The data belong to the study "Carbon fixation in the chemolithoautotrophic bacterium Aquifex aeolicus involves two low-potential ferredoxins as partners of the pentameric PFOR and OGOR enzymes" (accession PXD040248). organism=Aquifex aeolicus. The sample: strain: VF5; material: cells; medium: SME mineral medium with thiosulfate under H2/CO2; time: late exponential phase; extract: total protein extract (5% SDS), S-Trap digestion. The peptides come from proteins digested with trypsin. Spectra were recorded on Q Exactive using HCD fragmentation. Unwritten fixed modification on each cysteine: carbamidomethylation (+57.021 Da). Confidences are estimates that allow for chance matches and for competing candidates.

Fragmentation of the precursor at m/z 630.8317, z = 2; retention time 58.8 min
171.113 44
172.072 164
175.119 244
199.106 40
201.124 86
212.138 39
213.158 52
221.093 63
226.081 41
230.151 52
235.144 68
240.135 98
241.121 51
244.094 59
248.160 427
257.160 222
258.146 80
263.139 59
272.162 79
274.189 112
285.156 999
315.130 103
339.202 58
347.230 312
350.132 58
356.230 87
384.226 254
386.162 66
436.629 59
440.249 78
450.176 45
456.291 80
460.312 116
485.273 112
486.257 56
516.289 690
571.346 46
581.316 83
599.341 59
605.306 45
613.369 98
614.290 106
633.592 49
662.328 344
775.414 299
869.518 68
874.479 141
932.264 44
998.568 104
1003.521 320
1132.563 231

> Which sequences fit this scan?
{"KEEVIGMAEVR": "99%"}

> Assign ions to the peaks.
y1 175.119, a2 230.151, b2-H2O 240.135, b2-NH3 241.121, y2-NH3 257.160, b2 258.146, y2 274.189, b4 486.257, a5 571.346, b5 599.341, y5 605.306, y6 662.328, y7 775.414, y8 874.479, y9 1003.521, y10 1132.563